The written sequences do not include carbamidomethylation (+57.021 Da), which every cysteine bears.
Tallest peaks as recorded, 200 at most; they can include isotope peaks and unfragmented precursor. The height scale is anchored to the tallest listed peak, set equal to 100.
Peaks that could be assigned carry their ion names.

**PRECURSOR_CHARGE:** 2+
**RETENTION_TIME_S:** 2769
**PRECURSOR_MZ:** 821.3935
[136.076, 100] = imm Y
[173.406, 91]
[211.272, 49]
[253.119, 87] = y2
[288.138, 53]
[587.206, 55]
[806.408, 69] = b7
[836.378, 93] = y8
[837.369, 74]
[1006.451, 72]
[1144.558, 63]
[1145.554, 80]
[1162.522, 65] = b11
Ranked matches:
  LPDSVFFPDGSLNYA, weak, 60%
Observed mass: 1640.772 Da

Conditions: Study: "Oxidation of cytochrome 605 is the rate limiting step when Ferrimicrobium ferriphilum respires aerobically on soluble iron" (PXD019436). Source organism: Ferrimicrobium acidiphilum DSM 19497. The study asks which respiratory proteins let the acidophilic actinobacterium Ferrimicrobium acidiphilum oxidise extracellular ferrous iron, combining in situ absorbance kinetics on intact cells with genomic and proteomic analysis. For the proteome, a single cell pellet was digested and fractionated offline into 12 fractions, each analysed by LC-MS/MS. Recorded for this sample: strain: DSM 19497; material: cells. Digestion enzyme: trypsin. Mass spectrometer Orbitrap Fusion, fragmentation HCD.